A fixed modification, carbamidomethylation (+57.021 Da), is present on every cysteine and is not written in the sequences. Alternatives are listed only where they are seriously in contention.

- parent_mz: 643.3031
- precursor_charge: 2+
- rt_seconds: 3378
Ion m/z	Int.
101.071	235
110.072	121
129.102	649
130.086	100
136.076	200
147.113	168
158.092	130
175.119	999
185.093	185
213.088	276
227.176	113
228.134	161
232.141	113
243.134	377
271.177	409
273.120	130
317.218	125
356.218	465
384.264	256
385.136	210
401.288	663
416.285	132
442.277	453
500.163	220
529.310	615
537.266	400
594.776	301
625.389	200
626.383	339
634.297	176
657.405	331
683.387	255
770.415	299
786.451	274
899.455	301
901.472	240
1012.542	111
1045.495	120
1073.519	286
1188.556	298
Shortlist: {"PDGDDEKSPIGR": "very strong, 99%"}
Modified residues: none
Precursor error: -2.3 ppm
Explained intensity: 48%
Cleavages seen: 9 of 11
Precursor neutral mass: 1284.592 Da
Termini: one end was not made by the enzyme
Residues whose order the peaks leave open: G3-D4, P9-I10
Fragment matches: y1-NH3 = 158.09 | y1 = 175.12 | a2 = 185.09 | b2 = 213.09 | y2 = 232.14 | b4 = 385.14 | y4 = 442.28 | b5 = 500.16 | y5 = 529.31 | y10(2+) = 537.27 | y11(2+) = 594.78 | p-H2O(2+) = 634.30 | y6 = 657.41 | y7 = 786.45 | y8 = 901.47 | y10 = 1073.52 | y11 = 1188.56

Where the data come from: Organism: Dreissena rostriformis bugensis. Experimental condition: material: digestive gland. Proteins were subjected to digestion with trypsin. The peptides were measured on Q Exactive HF-X.